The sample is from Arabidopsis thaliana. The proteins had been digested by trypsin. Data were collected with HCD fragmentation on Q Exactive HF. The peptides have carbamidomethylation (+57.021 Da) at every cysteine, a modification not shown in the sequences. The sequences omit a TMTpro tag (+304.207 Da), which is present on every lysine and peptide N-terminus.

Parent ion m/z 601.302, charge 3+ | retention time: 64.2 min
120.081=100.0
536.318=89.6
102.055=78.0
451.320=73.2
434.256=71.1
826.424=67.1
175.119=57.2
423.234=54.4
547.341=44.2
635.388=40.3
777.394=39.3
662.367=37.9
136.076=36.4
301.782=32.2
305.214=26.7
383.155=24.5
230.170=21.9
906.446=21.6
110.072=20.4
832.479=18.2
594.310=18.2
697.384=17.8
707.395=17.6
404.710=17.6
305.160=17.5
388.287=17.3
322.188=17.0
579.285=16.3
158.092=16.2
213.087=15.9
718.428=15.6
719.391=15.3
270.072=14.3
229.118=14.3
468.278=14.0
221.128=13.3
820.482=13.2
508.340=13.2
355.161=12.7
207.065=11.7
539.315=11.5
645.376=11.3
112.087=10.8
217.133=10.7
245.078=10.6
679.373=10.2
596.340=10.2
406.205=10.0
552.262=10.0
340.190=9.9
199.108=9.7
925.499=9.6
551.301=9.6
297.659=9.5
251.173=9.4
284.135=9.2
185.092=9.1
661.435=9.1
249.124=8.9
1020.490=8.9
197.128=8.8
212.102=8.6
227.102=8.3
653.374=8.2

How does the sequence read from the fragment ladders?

The 3+ precursor at m/z 601.302 corresponds to a neutral mass of 1800.884 Da.

Here is the y series, read from the C-terminus and starting from water plus a proton (19.018):
y1 175.119: +156.101 = R
y2 322.188: +147.069 = F
y3 423.234: +101.046 = T
y4 536.318: +113.084 = L/I
y5 635.388: +99.070 = V
Last y ion to whole peptide (MH+): 1166.50 = an unresolved gap

b ions in order from the N-terminus, measured from a proton (1.007):
b1 434.256: +433.249 = E with the terminal +304.21
b2 547.341: +113.085 = L/I
b3 662.367: +115.026 = D
b4 777.394: +115.027 = D

Given the precursor mass, the b ion at 777.394 and the y ion at 635.388 break bonds that are 390.12 apart: an unresolved gap

Result: ELDD[gap 390.12]VLTFR, incomplete where a mass is shown. Any L could be I.

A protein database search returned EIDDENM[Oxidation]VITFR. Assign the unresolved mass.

390.12 = ENM[Oxidation] (calculated 390.121)
The whole peptide comes to 1800.889 Da, against 1800.884 measured.

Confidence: 99%
Matched peaks:
120.081 imm(F)
536.318 y4
102.055 imm(E)
434.256 b1
175.119 y1
423.234 y3
547.341 b2
635.388 y5
777.394 b4
662.367 b3
305.214 intact tag
305.160 y2-NH3
322.188 y2
158.092 y1-NH3
718.428 y6-CH4SO
229.118 int ID
221.128 int TF-CO
112.087 imm(R-NH3)
245.078 int DE
406.205 y3-NH3
249.124 int TF